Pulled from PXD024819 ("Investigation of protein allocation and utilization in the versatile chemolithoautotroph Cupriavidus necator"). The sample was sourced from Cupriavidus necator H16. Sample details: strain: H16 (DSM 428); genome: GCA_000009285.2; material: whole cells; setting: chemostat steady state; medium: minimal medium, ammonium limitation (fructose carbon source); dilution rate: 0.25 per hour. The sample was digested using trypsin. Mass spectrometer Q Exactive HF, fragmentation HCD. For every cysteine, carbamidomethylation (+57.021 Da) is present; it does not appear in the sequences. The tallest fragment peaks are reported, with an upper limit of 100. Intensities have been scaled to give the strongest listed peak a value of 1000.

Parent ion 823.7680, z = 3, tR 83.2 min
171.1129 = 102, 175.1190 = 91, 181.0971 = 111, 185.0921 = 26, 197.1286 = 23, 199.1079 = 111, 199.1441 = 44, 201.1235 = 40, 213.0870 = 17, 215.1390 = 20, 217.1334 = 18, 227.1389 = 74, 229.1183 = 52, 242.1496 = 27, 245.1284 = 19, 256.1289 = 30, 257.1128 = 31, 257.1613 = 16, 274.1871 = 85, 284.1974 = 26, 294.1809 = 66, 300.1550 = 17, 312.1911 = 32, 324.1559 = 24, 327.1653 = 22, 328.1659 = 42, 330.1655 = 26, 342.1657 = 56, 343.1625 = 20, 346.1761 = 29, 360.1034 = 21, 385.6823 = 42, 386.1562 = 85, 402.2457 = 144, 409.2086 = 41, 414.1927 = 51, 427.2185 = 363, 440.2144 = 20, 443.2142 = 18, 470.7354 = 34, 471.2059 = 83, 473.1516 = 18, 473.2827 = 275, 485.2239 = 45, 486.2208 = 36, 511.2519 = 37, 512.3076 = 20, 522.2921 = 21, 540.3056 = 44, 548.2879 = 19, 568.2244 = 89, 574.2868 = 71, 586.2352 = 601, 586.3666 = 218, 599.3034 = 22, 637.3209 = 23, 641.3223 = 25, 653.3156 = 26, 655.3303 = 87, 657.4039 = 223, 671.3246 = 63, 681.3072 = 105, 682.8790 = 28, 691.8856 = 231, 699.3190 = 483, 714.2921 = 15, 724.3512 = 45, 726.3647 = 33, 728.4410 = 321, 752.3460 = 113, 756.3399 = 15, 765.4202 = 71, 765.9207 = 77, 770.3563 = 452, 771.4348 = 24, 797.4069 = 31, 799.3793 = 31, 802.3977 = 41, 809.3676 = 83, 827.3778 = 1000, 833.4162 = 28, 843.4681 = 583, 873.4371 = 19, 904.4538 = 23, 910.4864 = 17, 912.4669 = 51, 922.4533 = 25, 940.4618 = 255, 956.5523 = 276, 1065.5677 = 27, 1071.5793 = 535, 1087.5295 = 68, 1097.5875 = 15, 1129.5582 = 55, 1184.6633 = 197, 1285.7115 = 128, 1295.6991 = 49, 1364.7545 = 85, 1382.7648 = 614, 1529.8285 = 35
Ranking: {"(+26)-ISDEDLAGLFPTLDIDAALAQVR": "85%"}
PTMs: an acetaldehyde adduct on the N-terminus
Calculated mass: 2468.2799 Da
Error: +0.9 ppm
Cleavages seen: 21 of 22
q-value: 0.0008
Residues whose order the peaks leave open: I1-S2
Fragment annotation:
m/z 171.1129: int GL
m/z 175.1190: y1
m/z 181.0971: int PT-H2O
m/z 197.1286: int TL-H2O
m/z 199.1079: int PT
m/z 199.1441: a2
m/z 201.1235: int DL-CO
m/z 215.1390: int TL
m/z 217.1334: int FP-CO
m/z 227.1389: b2
m/z 229.1183: int DL
m/z 242.1496: int LAG
m/z 245.1284: int FP
m/z 257.1613: y2-NH3
m/z 274.1871: y2
m/z 294.1809: int PTL-H2O
m/z 300.1550: int DLA
m/z 312.1911: int PTL
m/z 324.1559: b3-H2O
m/z 328.1659: int FPT-H2O
m/z 330.1655: int TLD
m/z 342.1657: b3
m/z 346.1761: int FPT
m/z 360.1034: int DED
m/z 402.2457: y3
m/z 427.2185: int PTLD
m/z 443.2142: a4
m/z 471.2059: b4
m/z 473.2827: y4
m/z 540.3056: int PTLDI
m/z 568.2244: b5-H2O
m/z 586.2352: b5
m/z 586.3666: y5
m/z 655.3303: int PTLDID
m/z 657.4039: y6
m/z 671.3246: a6
m/z 681.3072: b6-H2O
m/z 682.8790: y13-H2O^2
m/z 691.8856: y13^2
m/z 699.3190: b6
m/z 728.4410: y7
m/z 752.3460: b7-H2O
m/z 765.4202: y14^2
m/z 765.9207: y14^2 M+1
m/z 770.3563: b7
m/z 799.3793: a8
m/z 809.3676: b8-H2O
m/z 827.3778: b8
m/z 843.4681: y8
m/z 912.4669: a9
m/z 922.4533: b9-H2O
m/z 940.4618: b9
m/z 956.5523: y9
m/z 1071.5793: y10
m/z 1087.5295: b10
m/z 1184.6633: y11
m/z 1285.7115: y12
m/z 1364.7545: y13-H2O
m/z 1382.7648: y13
m/z 1529.8285: y14